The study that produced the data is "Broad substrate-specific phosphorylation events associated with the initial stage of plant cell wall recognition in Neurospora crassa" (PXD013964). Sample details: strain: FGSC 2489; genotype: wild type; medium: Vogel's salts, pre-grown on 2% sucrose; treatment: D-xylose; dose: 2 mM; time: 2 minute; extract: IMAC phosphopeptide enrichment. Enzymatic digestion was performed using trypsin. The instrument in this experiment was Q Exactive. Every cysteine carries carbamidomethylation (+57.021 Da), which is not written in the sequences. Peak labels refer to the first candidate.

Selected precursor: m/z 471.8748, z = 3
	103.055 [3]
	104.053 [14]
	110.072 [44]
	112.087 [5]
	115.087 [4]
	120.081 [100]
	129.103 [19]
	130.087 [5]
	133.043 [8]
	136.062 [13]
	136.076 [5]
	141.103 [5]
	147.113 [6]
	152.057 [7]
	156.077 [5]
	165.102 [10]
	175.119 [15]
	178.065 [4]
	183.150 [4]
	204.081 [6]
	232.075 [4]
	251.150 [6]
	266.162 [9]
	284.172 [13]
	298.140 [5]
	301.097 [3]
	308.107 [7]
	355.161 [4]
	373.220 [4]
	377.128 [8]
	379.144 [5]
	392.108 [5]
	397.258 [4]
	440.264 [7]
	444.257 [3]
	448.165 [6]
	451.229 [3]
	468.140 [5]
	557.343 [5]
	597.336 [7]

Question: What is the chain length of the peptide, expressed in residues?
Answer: The peptide is 11 residues long.

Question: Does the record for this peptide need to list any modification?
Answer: No, none to report.

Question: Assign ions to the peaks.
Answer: {"y1 +K": 147.113, "y2 +H": 284.172, "y3 +L": 397.258, "y5 +AE": 597.336, "b2 +FC": 308.107, "b3 +C": 468.140, "y1-H2O": 129.103, "y1-NH3": 130.087, "y2-H2O": 266.162, "internal-CA-CO": 204.081, "internal-CA": 232.075, "internal-LH": 251.150, "internal-CAF": 379.144, "internal-CCA": 392.108, "internal-AELH": 451.229, "imm. M": 104.053, "imm. H": 110.072, "imm. F": 120.081, "imm. C(cam)": 133.043}

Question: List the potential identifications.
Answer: FCCAFMAELHK, probability 99%